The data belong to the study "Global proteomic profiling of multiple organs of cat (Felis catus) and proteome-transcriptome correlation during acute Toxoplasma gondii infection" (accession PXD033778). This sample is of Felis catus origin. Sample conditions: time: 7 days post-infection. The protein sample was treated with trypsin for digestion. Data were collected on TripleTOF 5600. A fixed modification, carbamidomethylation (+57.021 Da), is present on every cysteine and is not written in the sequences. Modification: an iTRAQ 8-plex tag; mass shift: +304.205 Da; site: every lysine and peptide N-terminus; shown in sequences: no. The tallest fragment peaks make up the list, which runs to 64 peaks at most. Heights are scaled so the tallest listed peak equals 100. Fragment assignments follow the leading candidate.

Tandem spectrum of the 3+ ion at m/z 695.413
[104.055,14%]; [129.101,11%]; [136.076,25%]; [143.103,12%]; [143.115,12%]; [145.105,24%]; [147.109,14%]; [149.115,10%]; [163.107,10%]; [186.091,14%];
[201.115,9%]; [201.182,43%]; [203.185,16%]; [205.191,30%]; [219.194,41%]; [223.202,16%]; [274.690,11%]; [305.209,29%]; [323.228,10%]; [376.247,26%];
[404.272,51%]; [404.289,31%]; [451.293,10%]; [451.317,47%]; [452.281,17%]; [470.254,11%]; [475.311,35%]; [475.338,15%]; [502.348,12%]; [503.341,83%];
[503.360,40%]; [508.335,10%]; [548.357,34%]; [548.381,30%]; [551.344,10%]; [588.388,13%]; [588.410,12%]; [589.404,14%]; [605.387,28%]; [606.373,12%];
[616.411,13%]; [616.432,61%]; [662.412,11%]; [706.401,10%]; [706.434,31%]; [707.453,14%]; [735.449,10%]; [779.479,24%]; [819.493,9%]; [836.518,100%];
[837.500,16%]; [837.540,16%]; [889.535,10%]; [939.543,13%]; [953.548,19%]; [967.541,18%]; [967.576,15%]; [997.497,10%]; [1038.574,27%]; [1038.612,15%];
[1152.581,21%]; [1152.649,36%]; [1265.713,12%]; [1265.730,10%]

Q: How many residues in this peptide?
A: Length: 14 residues.

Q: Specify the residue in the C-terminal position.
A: K (lysine).

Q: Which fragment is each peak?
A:
104.06	immonium M
136.08	immonium Y
274.69	y2 2+
404.29	b1
451.32	y1
503.34	b2
548.38	y2
605.39	y3
616.43	b3
706.43	y4
836.52	b5
967.58	b6
1038.61	b7
1152.65	b8
1265.73	b9

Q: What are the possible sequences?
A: VVIYGMANLLTGPK, probability 99%